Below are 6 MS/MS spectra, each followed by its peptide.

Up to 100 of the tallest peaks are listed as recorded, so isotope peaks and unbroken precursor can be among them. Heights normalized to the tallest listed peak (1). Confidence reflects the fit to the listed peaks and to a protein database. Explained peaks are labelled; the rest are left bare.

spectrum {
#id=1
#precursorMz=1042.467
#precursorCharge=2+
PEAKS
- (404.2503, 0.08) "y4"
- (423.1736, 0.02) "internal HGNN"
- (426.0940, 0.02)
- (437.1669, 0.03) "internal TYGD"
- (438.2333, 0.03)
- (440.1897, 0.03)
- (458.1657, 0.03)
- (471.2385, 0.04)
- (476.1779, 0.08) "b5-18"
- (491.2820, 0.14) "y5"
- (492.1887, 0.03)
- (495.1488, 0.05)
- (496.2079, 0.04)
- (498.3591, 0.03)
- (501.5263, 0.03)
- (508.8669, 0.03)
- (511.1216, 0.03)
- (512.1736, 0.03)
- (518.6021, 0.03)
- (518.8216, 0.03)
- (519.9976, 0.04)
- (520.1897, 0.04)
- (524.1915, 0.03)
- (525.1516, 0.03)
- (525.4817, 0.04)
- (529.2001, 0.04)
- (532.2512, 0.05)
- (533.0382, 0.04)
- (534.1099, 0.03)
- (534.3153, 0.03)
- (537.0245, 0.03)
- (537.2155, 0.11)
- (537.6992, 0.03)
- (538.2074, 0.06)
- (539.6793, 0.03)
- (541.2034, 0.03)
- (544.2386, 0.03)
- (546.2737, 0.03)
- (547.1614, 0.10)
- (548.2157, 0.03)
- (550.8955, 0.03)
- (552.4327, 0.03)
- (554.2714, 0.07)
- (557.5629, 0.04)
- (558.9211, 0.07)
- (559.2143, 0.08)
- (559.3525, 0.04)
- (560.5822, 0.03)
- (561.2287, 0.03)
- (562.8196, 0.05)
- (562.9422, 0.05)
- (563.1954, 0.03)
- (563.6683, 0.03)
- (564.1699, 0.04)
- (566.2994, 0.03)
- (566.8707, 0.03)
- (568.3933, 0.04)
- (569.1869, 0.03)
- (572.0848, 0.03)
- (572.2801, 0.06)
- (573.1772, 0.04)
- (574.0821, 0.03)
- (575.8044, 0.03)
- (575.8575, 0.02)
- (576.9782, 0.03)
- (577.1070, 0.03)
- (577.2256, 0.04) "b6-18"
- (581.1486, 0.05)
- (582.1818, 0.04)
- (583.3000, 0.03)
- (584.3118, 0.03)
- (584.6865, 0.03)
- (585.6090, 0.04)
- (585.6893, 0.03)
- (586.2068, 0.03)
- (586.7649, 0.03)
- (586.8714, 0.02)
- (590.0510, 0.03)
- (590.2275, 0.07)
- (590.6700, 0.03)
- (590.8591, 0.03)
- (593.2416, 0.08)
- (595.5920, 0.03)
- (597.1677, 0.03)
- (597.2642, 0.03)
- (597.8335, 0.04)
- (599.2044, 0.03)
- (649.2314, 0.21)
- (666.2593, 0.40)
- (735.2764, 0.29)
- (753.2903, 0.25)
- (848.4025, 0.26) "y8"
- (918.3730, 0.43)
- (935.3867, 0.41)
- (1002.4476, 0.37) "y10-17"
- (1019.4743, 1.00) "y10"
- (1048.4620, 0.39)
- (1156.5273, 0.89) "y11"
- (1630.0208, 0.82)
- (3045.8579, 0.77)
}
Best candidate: GTYGDTYGIHGNNNESSIGK, probability 0.90
Bond coverage: 5 of 19; Source protein: Cell wall protein cwp22 (cwp22, Q183E7); Taxon: Clostridioides difficile

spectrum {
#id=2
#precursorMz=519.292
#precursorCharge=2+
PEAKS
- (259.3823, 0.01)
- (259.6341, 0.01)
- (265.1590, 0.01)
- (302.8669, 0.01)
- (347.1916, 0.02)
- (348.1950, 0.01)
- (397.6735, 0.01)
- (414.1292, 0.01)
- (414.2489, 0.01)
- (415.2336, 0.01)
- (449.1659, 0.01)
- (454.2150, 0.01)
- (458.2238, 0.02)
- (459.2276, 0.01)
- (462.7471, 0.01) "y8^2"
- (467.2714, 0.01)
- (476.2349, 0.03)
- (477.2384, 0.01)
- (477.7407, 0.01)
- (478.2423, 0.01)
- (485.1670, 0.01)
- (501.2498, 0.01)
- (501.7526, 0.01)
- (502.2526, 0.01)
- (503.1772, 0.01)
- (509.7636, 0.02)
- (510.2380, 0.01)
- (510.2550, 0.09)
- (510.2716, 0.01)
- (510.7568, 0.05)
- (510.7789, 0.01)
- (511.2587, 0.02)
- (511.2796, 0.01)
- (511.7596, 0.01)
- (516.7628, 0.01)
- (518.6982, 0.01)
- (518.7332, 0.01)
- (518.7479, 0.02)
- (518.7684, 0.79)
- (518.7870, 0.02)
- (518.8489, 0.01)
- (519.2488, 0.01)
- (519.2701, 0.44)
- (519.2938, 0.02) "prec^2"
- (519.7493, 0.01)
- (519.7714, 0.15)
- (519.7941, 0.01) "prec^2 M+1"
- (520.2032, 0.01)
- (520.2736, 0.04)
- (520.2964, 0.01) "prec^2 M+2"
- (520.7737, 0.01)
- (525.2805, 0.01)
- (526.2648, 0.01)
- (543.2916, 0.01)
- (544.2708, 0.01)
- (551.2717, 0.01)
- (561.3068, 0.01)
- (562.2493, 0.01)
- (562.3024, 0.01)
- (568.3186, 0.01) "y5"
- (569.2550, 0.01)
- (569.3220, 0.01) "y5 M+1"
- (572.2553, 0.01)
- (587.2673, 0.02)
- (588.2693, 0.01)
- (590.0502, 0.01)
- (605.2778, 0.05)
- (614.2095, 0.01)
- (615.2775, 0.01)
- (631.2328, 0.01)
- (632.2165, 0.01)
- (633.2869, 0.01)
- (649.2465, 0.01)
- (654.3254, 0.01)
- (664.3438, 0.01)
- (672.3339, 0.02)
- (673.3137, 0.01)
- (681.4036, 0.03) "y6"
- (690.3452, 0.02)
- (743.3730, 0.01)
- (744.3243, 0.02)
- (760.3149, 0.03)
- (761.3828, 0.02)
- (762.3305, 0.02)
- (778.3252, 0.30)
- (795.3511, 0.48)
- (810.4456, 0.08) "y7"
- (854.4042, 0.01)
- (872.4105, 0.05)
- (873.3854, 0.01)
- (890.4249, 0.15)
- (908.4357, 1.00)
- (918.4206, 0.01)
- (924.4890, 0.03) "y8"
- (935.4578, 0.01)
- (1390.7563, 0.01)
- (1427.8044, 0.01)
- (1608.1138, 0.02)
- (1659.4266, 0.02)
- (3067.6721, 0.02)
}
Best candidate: INELNGHLK, probability 0.90
Bond coverage: 4 of 8; Source protein: Small ribosomal subunit protein uS15 (rpsO, Q18BI0); Taxon: Clostridioides difficile

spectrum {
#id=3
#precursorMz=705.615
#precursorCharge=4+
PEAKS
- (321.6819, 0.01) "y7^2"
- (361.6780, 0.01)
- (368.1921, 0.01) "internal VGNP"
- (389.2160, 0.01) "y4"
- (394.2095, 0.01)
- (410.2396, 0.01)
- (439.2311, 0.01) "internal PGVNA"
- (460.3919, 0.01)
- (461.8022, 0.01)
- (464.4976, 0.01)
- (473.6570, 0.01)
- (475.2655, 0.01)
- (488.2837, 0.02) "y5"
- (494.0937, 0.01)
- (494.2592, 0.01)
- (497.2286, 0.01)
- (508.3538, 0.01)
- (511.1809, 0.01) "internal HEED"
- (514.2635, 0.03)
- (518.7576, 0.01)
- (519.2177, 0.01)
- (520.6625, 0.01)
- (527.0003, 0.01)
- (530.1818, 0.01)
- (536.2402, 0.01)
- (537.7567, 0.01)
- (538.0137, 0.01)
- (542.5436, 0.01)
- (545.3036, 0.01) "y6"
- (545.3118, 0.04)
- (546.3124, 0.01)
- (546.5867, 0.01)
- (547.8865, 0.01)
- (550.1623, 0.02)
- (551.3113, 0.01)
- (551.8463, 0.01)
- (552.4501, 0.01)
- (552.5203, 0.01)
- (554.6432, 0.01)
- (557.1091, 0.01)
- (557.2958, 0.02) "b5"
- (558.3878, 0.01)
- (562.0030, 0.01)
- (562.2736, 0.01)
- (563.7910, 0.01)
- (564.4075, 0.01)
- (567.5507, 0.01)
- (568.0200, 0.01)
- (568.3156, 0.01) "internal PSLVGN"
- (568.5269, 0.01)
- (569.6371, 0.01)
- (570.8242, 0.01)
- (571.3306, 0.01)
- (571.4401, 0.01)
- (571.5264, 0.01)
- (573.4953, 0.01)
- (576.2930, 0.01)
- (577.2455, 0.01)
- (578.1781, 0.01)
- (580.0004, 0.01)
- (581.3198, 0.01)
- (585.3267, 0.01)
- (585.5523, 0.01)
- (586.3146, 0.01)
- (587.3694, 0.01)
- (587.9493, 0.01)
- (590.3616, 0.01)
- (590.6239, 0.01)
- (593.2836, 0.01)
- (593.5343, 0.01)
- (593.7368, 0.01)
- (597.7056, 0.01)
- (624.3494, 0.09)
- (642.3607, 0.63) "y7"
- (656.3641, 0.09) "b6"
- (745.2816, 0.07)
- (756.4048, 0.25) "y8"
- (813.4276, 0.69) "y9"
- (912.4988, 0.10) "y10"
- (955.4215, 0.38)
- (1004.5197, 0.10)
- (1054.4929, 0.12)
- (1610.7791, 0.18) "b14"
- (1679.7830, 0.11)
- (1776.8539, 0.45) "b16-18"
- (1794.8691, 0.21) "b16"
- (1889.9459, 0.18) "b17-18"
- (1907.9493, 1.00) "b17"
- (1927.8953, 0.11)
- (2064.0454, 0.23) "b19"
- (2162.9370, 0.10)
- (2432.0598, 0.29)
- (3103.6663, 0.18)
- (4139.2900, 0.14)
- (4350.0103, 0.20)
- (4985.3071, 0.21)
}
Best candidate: AKELDVPLSFHEEDPSLVGNPGVNAGK, probability 0.90
Bond coverage: 11 of 26; Source protein: Dihydroorotase (pyrC, Q18C47); Taxon: Clostridioides difficile

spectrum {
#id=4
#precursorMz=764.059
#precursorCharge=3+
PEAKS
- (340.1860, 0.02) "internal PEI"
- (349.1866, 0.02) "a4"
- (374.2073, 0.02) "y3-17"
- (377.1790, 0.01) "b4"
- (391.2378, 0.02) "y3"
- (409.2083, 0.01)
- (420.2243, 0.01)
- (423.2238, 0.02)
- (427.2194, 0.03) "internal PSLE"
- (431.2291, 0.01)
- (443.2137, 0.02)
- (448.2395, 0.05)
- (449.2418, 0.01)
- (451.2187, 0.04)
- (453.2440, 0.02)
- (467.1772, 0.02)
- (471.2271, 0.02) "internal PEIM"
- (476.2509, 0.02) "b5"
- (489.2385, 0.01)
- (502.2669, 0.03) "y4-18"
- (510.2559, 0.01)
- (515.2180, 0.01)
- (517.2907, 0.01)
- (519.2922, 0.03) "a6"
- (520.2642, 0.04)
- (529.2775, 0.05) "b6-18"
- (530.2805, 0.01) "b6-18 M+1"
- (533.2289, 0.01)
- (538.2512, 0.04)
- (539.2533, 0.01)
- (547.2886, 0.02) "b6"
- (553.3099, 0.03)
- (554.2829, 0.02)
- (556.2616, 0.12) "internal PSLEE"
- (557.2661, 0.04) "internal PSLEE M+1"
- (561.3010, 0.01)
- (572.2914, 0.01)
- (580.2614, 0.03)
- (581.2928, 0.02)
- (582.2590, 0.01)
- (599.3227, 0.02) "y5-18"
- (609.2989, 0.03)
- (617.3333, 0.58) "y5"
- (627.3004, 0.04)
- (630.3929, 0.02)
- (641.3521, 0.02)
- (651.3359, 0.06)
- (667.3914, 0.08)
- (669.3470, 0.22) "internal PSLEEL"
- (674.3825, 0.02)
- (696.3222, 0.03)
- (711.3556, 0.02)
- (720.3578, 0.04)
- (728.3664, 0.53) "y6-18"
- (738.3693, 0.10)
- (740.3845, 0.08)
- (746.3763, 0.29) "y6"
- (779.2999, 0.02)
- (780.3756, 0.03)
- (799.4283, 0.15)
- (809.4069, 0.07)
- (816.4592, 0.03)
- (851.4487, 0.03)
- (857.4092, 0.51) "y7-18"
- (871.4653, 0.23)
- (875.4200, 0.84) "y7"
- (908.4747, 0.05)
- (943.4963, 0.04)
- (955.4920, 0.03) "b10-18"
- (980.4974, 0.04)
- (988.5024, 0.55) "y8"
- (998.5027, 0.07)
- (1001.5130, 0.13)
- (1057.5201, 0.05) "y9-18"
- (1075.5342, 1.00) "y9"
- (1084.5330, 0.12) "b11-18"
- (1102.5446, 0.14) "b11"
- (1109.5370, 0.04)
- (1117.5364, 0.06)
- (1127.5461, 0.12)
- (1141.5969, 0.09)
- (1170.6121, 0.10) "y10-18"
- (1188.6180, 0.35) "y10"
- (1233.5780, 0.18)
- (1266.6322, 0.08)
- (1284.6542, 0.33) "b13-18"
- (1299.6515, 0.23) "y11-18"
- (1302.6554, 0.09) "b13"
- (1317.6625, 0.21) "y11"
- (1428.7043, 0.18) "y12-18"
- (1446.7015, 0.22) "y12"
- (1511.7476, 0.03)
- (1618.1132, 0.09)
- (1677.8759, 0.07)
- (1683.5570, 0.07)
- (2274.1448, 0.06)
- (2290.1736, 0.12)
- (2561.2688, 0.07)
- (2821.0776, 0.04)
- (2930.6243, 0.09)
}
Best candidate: GYGVVAPSLEELSLEEPEIMK, probability 0.99
Bond coverage: 12 of 20; Source protein: Stage IV sporulation protein A (spoIVA, Q182W3); Taxon: Clostridioides difficile

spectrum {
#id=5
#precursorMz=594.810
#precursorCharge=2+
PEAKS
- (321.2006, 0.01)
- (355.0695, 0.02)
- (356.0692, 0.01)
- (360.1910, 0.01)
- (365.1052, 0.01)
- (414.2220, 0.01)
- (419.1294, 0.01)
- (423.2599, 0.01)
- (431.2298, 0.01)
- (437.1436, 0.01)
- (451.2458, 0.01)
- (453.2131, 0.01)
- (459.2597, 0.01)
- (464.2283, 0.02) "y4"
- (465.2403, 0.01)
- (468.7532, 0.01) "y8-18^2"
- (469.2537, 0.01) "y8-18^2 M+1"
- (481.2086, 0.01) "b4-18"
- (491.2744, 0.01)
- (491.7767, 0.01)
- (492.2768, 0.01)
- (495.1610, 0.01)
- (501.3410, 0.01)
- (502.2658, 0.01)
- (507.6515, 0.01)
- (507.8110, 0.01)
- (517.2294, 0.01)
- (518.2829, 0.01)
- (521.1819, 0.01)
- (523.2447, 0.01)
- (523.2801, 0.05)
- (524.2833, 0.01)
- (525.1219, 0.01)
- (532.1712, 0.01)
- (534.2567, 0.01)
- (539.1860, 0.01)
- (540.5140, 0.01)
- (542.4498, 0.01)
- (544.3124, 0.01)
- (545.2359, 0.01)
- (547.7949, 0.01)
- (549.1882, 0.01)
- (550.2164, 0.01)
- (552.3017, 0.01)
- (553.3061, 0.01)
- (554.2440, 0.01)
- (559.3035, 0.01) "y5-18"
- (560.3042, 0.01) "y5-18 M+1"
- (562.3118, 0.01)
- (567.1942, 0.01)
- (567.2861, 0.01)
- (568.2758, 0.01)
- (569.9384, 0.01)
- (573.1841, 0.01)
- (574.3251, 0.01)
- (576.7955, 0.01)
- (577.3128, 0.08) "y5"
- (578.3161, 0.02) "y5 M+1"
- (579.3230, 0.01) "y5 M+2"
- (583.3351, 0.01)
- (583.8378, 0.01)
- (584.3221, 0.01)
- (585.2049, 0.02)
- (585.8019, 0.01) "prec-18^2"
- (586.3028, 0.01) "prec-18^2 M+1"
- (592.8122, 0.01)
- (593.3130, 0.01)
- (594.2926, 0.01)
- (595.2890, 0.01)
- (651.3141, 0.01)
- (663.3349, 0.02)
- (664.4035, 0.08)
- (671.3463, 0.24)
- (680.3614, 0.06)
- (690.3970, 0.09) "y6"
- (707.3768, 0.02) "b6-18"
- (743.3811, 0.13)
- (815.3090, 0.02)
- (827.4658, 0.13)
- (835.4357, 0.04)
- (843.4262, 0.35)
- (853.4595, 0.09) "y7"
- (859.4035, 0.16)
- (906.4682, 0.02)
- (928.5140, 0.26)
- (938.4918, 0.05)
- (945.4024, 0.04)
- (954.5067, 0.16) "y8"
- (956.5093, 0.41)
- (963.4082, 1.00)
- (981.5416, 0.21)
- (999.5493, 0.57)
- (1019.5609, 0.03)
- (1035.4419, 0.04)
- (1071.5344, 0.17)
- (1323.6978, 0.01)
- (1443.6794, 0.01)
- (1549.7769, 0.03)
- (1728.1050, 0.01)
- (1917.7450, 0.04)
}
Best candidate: AYTYILTMGR, probability 0.90
Bond coverage: 5 of 9; Source protein: Probable glycine dehydrogenase (decarboxylating) subunit 2 (gcvPB, Q186L4); Taxon: Clostridioides difficile

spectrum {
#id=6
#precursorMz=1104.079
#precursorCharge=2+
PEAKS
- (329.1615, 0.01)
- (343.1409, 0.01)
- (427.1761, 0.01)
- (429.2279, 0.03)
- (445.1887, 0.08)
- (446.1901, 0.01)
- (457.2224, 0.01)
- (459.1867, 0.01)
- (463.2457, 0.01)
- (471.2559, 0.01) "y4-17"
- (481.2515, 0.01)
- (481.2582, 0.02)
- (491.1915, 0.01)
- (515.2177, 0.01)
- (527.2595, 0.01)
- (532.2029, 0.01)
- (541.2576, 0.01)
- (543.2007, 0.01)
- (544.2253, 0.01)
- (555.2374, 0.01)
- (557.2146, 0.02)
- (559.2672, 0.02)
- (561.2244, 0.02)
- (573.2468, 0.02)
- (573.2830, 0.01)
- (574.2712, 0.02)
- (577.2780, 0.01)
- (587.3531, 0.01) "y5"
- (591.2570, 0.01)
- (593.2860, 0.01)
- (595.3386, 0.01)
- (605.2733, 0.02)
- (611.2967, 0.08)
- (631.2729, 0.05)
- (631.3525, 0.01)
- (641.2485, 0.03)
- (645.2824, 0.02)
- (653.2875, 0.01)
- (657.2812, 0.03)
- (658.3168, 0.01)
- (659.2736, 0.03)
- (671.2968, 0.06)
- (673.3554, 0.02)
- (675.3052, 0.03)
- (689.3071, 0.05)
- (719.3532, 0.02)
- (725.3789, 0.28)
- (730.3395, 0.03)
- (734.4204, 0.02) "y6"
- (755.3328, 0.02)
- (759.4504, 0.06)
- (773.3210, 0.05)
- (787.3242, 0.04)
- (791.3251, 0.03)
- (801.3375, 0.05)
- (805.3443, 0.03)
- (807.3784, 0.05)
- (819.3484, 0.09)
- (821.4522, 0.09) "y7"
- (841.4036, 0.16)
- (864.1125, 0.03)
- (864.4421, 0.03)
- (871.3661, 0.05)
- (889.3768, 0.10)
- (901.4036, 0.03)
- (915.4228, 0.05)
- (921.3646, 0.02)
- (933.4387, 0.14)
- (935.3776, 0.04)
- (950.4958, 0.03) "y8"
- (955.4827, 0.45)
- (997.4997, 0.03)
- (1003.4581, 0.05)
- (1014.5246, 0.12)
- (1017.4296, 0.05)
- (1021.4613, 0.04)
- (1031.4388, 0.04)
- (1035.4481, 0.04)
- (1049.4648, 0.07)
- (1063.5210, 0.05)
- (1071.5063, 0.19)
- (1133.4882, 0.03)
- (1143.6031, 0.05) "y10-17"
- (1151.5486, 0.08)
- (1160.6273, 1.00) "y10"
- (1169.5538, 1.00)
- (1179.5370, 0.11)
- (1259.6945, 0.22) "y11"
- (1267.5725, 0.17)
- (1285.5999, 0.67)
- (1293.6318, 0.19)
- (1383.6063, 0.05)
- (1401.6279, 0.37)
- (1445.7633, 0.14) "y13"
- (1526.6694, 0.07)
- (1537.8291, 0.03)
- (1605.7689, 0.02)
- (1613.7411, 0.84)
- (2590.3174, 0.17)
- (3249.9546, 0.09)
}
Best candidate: VIADSFEGEVPLESFVQNVK, probability 0.90
Bond coverage: 7 of 19; Source protein: Alpha/beta hydrolase (CD630_21810, Q185W9); Taxon: Clostridioides difficile

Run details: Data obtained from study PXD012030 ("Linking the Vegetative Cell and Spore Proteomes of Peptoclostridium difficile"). In terms of species, the sample is from Clostridioides difficile 630. Sample conditions: strain: 630; method: 15N metabolic labelling; ZIC-HILIC fractionation; nanoLC FT-ICR MS/MS. The protein sample was treated with trypsin for digestion.